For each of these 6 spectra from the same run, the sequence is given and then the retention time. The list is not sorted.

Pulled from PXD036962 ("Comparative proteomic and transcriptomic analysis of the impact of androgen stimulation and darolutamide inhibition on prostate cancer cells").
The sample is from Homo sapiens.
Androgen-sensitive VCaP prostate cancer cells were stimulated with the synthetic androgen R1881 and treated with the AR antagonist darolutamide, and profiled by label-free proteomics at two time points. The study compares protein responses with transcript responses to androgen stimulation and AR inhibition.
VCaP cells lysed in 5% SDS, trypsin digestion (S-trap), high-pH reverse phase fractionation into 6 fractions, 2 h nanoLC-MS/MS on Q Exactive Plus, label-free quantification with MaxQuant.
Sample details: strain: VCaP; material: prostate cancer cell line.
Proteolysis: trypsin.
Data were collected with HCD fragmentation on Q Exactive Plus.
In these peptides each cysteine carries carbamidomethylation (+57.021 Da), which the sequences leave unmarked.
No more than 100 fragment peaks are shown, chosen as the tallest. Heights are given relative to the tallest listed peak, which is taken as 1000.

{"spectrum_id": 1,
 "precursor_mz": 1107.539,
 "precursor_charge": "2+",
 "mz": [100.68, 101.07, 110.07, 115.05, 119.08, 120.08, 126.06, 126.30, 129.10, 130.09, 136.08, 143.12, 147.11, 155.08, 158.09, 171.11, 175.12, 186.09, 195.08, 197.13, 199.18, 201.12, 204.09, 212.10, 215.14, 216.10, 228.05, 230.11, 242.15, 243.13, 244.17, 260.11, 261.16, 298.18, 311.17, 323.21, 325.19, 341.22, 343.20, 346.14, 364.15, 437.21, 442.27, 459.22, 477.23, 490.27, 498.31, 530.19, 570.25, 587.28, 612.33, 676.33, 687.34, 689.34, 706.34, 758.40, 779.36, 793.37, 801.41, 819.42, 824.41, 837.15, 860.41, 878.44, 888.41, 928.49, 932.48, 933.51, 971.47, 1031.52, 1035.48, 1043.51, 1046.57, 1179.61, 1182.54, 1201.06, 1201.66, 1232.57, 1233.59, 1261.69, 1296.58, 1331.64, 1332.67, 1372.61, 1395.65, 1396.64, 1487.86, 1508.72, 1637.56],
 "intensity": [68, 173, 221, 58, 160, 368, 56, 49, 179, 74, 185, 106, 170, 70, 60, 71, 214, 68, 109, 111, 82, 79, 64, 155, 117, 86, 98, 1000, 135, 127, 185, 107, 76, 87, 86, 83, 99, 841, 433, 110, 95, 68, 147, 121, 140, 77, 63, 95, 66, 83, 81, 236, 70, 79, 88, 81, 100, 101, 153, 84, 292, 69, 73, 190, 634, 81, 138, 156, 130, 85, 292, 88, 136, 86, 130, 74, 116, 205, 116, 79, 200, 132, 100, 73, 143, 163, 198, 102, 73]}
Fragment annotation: 147.11 is y1 | 244.17 is y2 | 341.22 is y3 | 442.27 is y4 | 676.33 is y6 | 888.41 is y8 | 1035.48 is y9 | 1182.54 is y10 | 1395.65 is y12 | 230.11 is b2 | 343.20 is b3 | 490.27 is b4 | 706.34 is b6 | 819.42 is b7 | 1179.61 is b10 | 129.10 is y1-H2O | 130.09 is y1-NH3 | 323.21 is y3-H2O | 612.33 is y6-CH4SO | 824.41 is y8-CH4SO | 212.10 is b2-H2O | 325.19 is b3-H2O | 587.28 is b5-H2O | 801.41 is b7-H2O | 197.13 is internal-TL-H2O | 215.14 is internal-TL | 242.15 is internal-QL | 261.16 is internal-LF | 346.14 is internal-M(ox)TP | 364.15 is internal-FDT | 477.23 is internal-LFDT | 101.07 is imm. Q | 120.08 is imm. F | 1396.64 is y12 iso1
Candidates:
#1 TQLFDTLVNFFPDSM(ox)TPPK, fairly high, 90%
Eluted at 96.8 min

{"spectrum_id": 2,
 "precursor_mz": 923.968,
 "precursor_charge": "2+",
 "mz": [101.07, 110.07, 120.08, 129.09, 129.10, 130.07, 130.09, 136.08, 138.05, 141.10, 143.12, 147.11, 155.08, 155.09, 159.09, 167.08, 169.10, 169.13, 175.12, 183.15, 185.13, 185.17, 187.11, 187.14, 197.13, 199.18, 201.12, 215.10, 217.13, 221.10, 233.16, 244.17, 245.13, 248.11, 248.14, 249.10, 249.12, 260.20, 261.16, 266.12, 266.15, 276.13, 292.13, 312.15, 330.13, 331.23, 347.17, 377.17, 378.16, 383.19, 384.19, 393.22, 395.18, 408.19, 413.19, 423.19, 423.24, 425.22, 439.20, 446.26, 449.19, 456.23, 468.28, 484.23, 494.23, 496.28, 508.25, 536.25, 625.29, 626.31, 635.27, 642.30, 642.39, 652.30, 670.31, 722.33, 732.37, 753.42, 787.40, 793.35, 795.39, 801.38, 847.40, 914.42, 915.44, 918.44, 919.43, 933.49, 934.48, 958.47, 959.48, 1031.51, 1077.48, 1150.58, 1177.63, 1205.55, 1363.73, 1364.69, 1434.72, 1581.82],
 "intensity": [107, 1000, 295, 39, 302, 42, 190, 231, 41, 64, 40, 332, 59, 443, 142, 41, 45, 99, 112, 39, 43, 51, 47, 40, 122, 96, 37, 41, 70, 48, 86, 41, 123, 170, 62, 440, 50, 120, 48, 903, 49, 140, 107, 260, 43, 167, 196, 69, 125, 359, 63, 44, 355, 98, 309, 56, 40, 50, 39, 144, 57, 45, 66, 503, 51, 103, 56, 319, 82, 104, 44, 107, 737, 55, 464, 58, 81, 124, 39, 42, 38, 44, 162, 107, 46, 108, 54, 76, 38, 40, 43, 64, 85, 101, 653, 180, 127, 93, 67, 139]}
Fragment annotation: 147.11 is y1 | 260.20 is y2 | 331.23 is y3 | 446.26 is y4 | 642.39 is y6 | 933.49 is y8 | 1177.63 is y10 | 1434.72 is y12 | 1581.82 is y13 | 266.12 is b2 | 413.19 is b3 | 484.23 is b4 | 670.31 is b5 | 914.42 is b7 | 1077.48 is b8 | 1205.55 is b9 | 129.10 is y1-H2O | 130.09 is y1-NH3 | 753.42 is y7-NH3 | 248.11 is b2-H2O | 249.10 is b2-NH3 | 395.18 is b3-H2O | 652.30 is b5-H2O | 456.23 is a4 | 915.44 is prec-NH3²⁺ | 169.13 is internal-PV-CO | 185.13 is internal-AI | 187.11 is internal-VD-CO | 197.13 is internal-PV | 215.10 is internal-VD | 217.13 is internal-PF-CO | 245.13 is internal-PF | 248.14 is internal-QF-CO | 276.13 is internal-QF | 292.13 is internal-YQ | 312.15 is internal-PVD | 347.17 is internal-QFA | 383.19 is internal-PVDA | 408.19 is internal-PFY | 439.20 is internal-FYQ | 496.28 is internal-PVDAI | 536.25 is internal-PFYQ | 732.37 is internal-PFYQPV | 101.07 is imm. Q | 110.07 is imm. H | 120.08 is imm. F | 136.08 is imm. Y | 159.09 is imm. W
Candidates:
#1 HQFAWPFYQPVDAIK, high, 99%
Eluted at 77.4 min

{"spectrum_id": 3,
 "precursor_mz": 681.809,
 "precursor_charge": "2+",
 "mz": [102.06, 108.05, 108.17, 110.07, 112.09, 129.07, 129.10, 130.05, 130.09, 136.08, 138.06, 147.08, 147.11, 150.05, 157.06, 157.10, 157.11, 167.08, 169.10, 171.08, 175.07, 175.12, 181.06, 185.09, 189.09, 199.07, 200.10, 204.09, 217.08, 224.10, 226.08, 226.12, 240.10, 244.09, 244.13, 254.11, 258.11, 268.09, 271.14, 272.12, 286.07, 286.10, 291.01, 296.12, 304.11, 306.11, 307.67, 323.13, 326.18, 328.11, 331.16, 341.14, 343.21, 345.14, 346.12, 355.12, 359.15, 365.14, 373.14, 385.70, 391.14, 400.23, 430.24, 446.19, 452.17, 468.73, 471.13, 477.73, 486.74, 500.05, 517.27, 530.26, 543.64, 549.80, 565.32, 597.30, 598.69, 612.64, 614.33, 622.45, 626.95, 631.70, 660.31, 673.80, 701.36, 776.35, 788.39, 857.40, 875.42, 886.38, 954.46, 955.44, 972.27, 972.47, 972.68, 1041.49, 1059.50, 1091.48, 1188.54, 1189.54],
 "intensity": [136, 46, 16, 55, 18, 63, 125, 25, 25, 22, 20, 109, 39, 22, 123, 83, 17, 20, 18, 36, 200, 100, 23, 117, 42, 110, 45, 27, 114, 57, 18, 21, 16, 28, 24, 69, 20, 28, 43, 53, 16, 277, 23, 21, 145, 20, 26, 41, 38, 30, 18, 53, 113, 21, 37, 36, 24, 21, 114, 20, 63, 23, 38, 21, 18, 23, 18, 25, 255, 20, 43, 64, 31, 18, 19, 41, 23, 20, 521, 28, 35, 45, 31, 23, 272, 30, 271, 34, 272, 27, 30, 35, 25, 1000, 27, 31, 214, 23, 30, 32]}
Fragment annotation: 175.12 is y1 | 343.21 is y3 | 430.24 is y4 | 517.27 is y5 | 614.33 is y6 | 701.36 is y7 | 788.39 is y8 | 875.42 is y9 | 972.47 is y10 | 486.74 is y10²⁺ | 1059.50 is y11 | 530.26 is y11²⁺ | 1188.54 is y12 | 175.07 is b2 | 304.11 is b3 | 391.14 is b4 | 157.11 is y1-H2O | 326.18 is y3-NH3 | 597.30 is y6-NH3 | 385.70 is y8-H2O²⁺ | 857.40 is y9-H2O | 954.46 is y10-H2O | 955.44 is y10-NH3 | 477.73 is y10-H2O²⁺ | 1041.49 is y11-H2O | 157.06 is b2-H2O | 286.10 is b3-H2O | 373.14 is b4-H2O | 147.08 is a2 | 157.10 is internal-SP-CO | 167.08 is internal-SP-H2O | 169.10 is internal-PA | 185.09 is internal-SP | 189.09 is internal-SE-CO | 199.07 is internal-SE-H2O | 217.08 is internal-SE | 254.11 is internal-SPS-H2O | 272.12 is internal-SPS | 359.15 is internal-SPSS | 102.06 is imm. E | 112.09 is imm. R-NH3 | 1189.54 is y12 iso1
Candidates:
#1 SSESPSSSPSSPAR, high, 99%
Eluted at 19.5 min

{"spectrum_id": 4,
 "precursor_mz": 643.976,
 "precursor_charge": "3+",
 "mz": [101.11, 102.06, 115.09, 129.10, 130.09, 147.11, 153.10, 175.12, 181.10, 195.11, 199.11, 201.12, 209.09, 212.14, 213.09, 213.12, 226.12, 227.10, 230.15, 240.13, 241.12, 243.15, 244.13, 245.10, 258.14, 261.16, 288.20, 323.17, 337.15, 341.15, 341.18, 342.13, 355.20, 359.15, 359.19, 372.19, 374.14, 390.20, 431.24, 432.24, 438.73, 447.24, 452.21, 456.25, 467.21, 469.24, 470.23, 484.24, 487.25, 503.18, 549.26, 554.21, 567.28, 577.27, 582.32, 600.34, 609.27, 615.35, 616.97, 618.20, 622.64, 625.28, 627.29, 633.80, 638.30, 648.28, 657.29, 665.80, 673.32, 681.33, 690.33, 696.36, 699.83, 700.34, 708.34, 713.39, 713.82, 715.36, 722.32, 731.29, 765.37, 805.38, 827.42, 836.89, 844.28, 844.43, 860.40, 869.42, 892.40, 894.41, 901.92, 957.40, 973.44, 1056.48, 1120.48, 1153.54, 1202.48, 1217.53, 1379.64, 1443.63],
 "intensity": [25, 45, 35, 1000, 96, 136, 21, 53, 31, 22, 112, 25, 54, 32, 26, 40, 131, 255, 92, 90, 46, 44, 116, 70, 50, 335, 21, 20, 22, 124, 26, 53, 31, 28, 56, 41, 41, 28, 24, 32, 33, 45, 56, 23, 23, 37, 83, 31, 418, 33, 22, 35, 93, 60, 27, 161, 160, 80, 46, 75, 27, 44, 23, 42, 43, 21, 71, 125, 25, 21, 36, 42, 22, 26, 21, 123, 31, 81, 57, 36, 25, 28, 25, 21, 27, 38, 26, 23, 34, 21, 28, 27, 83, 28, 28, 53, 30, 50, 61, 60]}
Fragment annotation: 147.11 is y1 | 261.16 is y2 | 390.20 is y3 | 487.25 is y4 | 244.13 is y4²⁺ | 600.34 is y5 | 715.36 is y6 | 973.44 is y8 | 1120.48 is y9 | 1217.53 is y10 | 609.27 is y10²⁺ | 1443.63 is y12 | 722.32 is y12²⁺ | 836.89 is y14²⁺ | 258.14 is b2 | 359.19 is b3 | 713.39 is b6 | 665.80 is b11²⁺ | 892.40 is b15²⁺ | 129.10 is y1-H2O | 130.09 is y1-NH3 | 243.15 is y2-H2O | 372.19 is y3-H2O | 469.24 is y4-H2O | 470.23 is y4-NH3 | 582.32 is y5-H2O | 1056.48 is y9-CH4SO | 1153.54 is y10-CH4SO | 577.27 is y10-CH4SO²⁺ | 240.13 is b2-H2O | 241.12 is b2-NH3 | 341.18 is b3-H2O | 696.36 is b6-NH3 | 657.29 is b11-NH3²⁺ | 713.82 is b12-NH3²⁺ | 101.11 is a1 | 230.15 is a2 | 622.64 is prec-CH4SO³⁺ | 638.30 is prec-NH3³⁺ | 199.11 is internal-PE-CO | 209.09 is internal-PE-H2O | 227.10 is internal-PE | 245.10 is internal-PM(ox) | 341.15 is internal-PEN | 355.20 is internal-KPE | 374.14 is internal-EPM(ox) | 456.25 is internal-ETKP | 503.18 is internal-EPM(ox)E | 618.20 is internal-PM(ox)EED | 102.06 is imm. E
Candidates:
#1 KETKPEPM(ox)EEDLPENK, high, 99%
Eluted at 25.5 min

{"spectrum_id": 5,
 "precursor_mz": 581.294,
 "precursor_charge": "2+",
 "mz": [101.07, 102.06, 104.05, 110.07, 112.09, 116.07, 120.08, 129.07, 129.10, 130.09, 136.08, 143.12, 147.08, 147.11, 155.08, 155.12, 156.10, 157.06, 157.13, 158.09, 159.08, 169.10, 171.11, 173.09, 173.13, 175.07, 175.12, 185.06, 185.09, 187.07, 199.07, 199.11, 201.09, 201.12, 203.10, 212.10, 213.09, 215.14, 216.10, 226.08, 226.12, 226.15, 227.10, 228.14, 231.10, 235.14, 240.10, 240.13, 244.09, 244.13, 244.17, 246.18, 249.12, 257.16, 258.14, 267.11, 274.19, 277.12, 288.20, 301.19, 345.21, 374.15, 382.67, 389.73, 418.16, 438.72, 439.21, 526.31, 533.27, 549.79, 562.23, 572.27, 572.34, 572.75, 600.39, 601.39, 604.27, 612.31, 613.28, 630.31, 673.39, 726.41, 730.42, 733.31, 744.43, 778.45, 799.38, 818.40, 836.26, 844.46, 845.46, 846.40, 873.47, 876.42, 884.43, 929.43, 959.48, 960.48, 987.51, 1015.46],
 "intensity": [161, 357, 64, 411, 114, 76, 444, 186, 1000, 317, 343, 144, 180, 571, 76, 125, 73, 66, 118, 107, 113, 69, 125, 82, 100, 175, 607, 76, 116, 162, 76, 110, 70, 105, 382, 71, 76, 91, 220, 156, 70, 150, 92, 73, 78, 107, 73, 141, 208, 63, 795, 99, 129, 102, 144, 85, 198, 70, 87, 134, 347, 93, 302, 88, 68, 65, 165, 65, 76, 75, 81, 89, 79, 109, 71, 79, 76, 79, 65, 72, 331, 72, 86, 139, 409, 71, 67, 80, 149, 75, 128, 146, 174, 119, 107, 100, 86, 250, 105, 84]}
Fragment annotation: 147.11 is y1 | 244.17 is y2 | 345.21 is y3 | 572.34 is y5 | 673.39 is y6 | 744.43 is y7 | 873.47 is y8 | 987.51 is y9 | 175.07 is b2 | 418.16 is b4 | 129.10 is y1-H2O | 130.09 is y1-NH3 | 226.15 is y2-H2O | 726.41 is y7-H2O | 157.06 is b2-H2O | 147.08 is a2 | 102.06 is imm. E
Candidates:
#1 SSNEATNITPK, high, 99%
Eluted at 26.8 min

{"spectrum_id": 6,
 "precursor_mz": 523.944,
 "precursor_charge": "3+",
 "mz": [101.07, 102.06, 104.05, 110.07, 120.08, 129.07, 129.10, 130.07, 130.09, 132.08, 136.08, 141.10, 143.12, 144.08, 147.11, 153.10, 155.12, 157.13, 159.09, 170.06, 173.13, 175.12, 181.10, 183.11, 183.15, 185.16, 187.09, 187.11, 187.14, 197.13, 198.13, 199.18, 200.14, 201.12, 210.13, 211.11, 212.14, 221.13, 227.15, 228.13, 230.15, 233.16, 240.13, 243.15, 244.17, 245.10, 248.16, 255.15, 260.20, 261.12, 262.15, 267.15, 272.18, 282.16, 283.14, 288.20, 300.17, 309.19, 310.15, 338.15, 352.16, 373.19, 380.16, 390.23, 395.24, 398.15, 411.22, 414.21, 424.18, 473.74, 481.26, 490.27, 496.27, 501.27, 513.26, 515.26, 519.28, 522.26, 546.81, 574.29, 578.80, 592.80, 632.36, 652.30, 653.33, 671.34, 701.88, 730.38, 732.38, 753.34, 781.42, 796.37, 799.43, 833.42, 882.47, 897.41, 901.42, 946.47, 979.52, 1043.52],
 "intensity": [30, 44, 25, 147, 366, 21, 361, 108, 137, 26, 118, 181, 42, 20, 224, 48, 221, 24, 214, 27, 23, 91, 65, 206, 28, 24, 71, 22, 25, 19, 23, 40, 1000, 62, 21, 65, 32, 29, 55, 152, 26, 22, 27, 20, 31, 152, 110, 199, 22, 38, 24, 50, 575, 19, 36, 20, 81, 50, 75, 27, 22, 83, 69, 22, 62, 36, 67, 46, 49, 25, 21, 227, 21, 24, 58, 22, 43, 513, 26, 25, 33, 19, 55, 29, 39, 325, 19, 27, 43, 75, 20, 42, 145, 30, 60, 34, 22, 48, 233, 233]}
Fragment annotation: 147.11 is y1 | 248.16 is y2 | 411.22 is y3 | 574.29 is y4 | 671.34 is y5 | 799.43 is y6 | 946.47 is y7 | 473.74 is y7²⁺ | 1043.52 is y8 | 522.26 is y8²⁺ | 578.80 is y9²⁺ | 228.13 is b2 | 414.21 is b3 | 129.10 is y1-H2O | 130.09 is y1-NH3 | 230.15 is y2-H2O | 653.33 is y5-H2O | 781.42 is y6-H2O | 882.47 is y7-CH4SO | 979.52 is y8-CH4SO | 490.27 is y8-CH4SO²⁺ | 513.26 is y8-H2O²⁺ | 546.81 is y9-CH4SO²⁺ | 211.11 is b2-NH3 | 200.14 is a2 | 245.10 is internal-PM(ox) | 261.12 is internal-PY | 272.18 is internal-IW-CO | 300.17 is internal-IW | 373.19 is internal-PM(ox)K | 424.18 is internal-PYY | 796.37 is internal-PM(ox)KPYY | 104.05 is imm. M | 136.08 is imm. Y | 159.09 is imm. W
Candidates:
#1 NIWIPM(ox)KPYYTK, high, 99%
Eluted at 56.4 min